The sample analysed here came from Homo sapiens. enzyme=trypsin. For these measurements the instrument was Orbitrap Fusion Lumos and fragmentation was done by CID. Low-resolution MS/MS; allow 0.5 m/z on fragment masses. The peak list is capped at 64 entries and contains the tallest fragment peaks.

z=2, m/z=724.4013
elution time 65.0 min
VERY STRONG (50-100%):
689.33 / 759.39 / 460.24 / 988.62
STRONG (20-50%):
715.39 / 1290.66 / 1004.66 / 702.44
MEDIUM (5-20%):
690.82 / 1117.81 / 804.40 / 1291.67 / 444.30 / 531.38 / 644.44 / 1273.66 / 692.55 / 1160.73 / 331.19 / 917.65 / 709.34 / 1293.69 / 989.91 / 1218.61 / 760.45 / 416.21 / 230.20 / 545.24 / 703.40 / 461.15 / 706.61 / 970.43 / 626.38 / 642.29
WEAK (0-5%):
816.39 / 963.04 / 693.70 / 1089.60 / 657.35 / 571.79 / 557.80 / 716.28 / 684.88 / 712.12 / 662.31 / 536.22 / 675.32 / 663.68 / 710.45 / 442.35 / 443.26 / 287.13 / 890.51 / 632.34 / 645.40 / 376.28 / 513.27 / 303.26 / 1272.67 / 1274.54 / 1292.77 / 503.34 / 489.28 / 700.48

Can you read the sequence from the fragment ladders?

Converting the precursor at m/z 724.4013 (2+) to neutral mass gives 1446.788 Da.

Reading the y ions from the C-terminus, with water plus a proton (19.018) as the start:
y? 460.24: +441.22 = a gap, not read here
y? 632.34: +172.10 = a gap that could be A + T, or D + G
y? 689.33: +56.99 = G
y? 804.40: +115.07 = D
y? 917.65: +113.25 = L/I
y? 1004.66: +87.01 = S
y? 1117.81: +113.15 = L/I
Delta (MH+ - last y): 329.99 = T with the terminal +229.16

b series, read from the N-terminus, beginning at a proton (1.007):
b1 331.19: +330.18 = T with the terminal +229.16
b2 444.30: +113.11 = L/I
b3 531.38: +87.08 = S
b4 644.44: +113.06 = L/I
b5 759.39: +114.95 = D
b6 816.39: +57.00 = G
b8 988.62: +172.23 = a gap that could be A + T, or D + G
b9 1089.60: +100.98 = T
b10 1160.73: +71.13 = A
b11 1273.66: +112.93 = L/I
Gap between the last b ion and the whole peptide (MH+, less water): 156.12 = R

What the steps support is [TMT6plex]-TLSLDG{172.23}TALR; they leave the rest open. L is written for L/I.

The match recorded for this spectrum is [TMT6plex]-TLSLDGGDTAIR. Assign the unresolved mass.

172.23: GD, 172.048 by calculation
Peptide mass: 1446.788 Da (calculated).

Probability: 0.99
Peak labels: 689.33 [y7], 759.39 [b5], 460.24 [y4], 988.62 [b8], 715.39 [precursor-H2O^2], 1004.66 [y10], 1117.81 [y11], 804.40 [y8], 444.30 [b2], 531.38 [b3], 644.44 [b4], 1273.66 [b11], 1160.73 [b10], 331.19 [b1], 917.65 [y9], 760.45 [b5 isotope], 416.21 [a2], 461.15 [y4 isotope], 970.43 [b8-H2O], 626.38 [b4-H2O], 816.39 [b6], 1089.60 [b9], 442.35 [y4-H2O], 632.34 [y6], 645.40 [b4 isotope], 513.27 [b3-H2O], 303.26 [a1], 1274.54 [b11 isotope], 503.34 [a3]